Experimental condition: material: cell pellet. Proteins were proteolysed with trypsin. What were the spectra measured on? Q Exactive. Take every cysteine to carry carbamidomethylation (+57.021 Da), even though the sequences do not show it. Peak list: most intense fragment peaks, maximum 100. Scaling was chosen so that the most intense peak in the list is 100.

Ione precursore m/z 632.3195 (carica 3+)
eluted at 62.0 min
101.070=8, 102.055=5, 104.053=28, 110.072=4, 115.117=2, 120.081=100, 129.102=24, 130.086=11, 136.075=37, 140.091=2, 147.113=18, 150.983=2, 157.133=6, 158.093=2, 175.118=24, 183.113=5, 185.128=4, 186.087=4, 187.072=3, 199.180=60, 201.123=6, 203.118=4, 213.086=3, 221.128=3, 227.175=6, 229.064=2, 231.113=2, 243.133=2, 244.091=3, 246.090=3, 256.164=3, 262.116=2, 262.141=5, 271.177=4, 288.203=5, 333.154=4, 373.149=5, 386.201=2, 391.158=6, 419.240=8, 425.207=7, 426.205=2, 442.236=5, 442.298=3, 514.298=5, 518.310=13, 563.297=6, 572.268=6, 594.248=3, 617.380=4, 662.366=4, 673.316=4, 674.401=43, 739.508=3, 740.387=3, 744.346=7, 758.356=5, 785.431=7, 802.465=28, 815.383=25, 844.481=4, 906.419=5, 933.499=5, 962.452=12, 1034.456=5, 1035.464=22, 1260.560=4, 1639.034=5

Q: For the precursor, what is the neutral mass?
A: 1893.937 Da, i.e. (m/z − 1.00728) × 3.

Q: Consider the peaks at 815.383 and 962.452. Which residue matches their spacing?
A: Observed difference: 147.069. Matching residue: phenylalanine (F). Residue mass: 147.068.

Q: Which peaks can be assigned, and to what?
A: {"y1 +R": 175.118, "y2 +I": 288.203, "y3 +M": 419.240, "y4 +V": 518.310, "y5 +V": 617.380, "y6 +G": 674.401, "y7 +Q": 802.465, "y8 +M": 933.499, "b4": 386.201, "b7 +ESA": 673.316, "b8 +A": 744.346, "b9 +A": 815.383, "b10 +F": 962.452, "y1-NH3": 158.093, "y2-NH3": 271.177, "y7-NH3": 785.431, "b2-NH3": 183.113, "b3-H2O++": 120.081, "b13-H2O": 1260.560, "internal-QG": 186.087, "internal-GE": 187.072, "internal-GVV": 256.164, "Imm-Q": 101.070, "Imm-E": 102.055, "Imm-M": 104.053}

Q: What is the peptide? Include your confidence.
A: KAGEESAAAFMQGVVMIR (confident)

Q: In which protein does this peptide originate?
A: Protein GrpE (grpE, A0AA87NVC7, Treponema medium), residues 152 to 169.

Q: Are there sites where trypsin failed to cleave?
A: missed=1; after K1.

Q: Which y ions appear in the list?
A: y1, y2, y3, y4, y5, y6, y7 and y8.